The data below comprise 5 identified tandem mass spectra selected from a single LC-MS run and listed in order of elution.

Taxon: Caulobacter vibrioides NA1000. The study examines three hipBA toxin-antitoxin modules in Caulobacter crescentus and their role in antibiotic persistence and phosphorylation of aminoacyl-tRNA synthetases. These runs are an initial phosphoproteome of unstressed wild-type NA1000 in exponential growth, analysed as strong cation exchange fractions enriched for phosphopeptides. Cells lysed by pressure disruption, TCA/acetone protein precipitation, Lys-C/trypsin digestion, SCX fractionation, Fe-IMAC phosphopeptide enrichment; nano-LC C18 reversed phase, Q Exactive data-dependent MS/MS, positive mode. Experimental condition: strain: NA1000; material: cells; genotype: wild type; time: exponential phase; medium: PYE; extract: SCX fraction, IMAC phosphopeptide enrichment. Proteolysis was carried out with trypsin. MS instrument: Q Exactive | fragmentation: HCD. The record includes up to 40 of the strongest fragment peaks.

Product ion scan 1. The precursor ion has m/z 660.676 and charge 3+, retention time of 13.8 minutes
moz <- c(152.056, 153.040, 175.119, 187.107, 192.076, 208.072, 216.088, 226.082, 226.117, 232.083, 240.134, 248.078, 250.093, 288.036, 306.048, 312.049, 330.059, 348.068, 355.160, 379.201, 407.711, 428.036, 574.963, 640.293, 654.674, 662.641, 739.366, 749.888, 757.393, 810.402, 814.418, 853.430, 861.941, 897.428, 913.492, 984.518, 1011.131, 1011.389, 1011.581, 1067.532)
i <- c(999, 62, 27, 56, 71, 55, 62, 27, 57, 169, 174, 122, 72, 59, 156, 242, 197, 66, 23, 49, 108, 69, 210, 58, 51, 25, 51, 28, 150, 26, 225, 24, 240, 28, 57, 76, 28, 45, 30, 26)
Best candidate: EKPQEGEVVAVGPGARNDK [high, 90%]
Peak annotations: 226.117 internal-PGA | 240.134 b2-18 | 355.160 internal-PQE | 379.201 y7^2 | 407.711 y8^2 | 574.963 y17^3 | 640.293 internal-PQEGEV | 654.674 p-18^3 | 757.393 y7 | 814.418 y8 | 853.430 y17-17^2 | 861.941 y17^2 | 897.428 b8 | 913.492 y9 | 984.518 y10 | 1067.532 b10

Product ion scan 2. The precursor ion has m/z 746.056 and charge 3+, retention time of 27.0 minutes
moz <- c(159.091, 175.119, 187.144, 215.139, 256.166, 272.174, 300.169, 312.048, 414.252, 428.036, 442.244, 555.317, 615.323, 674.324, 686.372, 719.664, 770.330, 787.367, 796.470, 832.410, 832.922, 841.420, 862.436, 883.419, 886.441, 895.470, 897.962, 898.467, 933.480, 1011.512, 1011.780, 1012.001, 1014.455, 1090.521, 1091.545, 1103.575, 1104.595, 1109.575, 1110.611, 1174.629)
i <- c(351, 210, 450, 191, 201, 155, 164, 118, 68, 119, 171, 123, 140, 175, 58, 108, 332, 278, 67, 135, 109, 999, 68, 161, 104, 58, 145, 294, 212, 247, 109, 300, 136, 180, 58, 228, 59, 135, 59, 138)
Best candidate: AALWLPGTDHAGIATQMVVER [high, 90%]
Peak annotations: 159.091 imm(W) | 175.119 y1 | 256.166 b3 | 272.174 internal-LW-28 | 300.169 internal-LW | 414.252 a4 | 442.244 b4 | 615.323 y5-18 | 832.410 y16-18^2 | 841.420 y16^2 | 862.436 y7 | 897.962 y17^2 | 898.467 y17^2 M+1 | 933.480 y8 | 1103.575 y10 | 1174.629 y11

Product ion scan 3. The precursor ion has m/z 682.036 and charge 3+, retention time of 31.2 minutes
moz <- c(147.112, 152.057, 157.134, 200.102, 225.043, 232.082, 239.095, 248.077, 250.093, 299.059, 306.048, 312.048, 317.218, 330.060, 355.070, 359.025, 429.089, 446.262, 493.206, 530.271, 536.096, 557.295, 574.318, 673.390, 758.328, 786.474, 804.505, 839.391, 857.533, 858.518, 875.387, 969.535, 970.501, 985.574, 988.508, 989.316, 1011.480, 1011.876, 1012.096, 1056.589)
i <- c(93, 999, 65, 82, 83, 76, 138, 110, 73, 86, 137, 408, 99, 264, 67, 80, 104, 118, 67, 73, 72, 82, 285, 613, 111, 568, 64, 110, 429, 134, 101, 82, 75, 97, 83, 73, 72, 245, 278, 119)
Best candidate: AGDGTTTATVLAQAIVQEGLK [high, 90%]
Peak annotations: 147.112 y1 | 317.218 y3 | 446.262 y4 | 557.295 y5-17 | 574.318 y5 | 673.390 y6 | 758.328 b9-18 | 786.474 y7 | 970.501 b11-18 | 985.574 y9 | 988.508 b11 | 1056.589 y10

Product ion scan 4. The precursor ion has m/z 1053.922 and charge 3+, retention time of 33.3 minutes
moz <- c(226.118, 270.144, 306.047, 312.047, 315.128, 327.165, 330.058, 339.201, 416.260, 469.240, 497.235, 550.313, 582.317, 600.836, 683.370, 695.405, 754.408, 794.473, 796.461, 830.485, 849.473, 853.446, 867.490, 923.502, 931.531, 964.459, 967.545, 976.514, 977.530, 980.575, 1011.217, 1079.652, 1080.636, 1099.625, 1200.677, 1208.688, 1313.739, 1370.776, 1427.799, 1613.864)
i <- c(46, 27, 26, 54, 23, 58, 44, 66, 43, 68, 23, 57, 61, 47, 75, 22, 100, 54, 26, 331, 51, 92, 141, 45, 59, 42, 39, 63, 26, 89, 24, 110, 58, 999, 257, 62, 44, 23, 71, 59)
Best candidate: AITPQTAAILVEPIQGEGGLTPATPGFLAGLR [high, 90%]
Peak annotations: 226.118 internal-PQ | 270.144 internal-TPA | 315.128 internal-QGE | 327.165 internal-TPQ | 339.201 internal-PIQ | 416.260 y4 | 469.240 internal-PQTAA | 550.313 y11^2 | 600.836 y12^2 | 683.370 b7 | 754.408 b8 | 830.485 y8 | 849.473 b9-18 | 867.490 b9 | 931.531 y9 | 980.575 b10 | 1079.652 b11 | 1099.625 y11 | 1200.677 y12 | 1208.688 b12 | 1313.739 y13 | 1370.776 y14 | 1427.799 y15 | 1613.864 y17

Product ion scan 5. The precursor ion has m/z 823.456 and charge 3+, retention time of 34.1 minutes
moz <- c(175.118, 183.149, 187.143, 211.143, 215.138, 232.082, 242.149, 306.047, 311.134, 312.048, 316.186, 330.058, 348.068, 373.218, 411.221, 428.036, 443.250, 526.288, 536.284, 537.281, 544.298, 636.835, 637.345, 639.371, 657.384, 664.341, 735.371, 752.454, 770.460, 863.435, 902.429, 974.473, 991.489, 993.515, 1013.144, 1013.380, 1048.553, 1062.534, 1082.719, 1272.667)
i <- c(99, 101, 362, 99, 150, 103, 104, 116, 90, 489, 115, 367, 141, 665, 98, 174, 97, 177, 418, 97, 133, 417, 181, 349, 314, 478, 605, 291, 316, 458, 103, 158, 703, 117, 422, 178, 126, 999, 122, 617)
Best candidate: TLTDLLILAGANPLAQQAQYPTR [very high, 99%]
Peak annotations: 175.118 y1 | 183.149 internal-PL-28 | 187.143 a2 | 211.143 internal-PL | 215.138 b2 | 242.149 internal-LAG | 316.186 b3 | 373.218 y3 | 443.250 internal-LTDL | 526.288 b5-18 | 536.284 y4 | 544.298 b5 | 636.835 y11^2 | 639.371 b6-18 | 657.384 b6 | 664.341 y5 | 735.371 y6 | 752.454 b7-18 | 770.460 b7 | 863.435 y7 | 974.473 y8-17 | 991.489 y8 | 1062.534 y9 | 1272.667 y11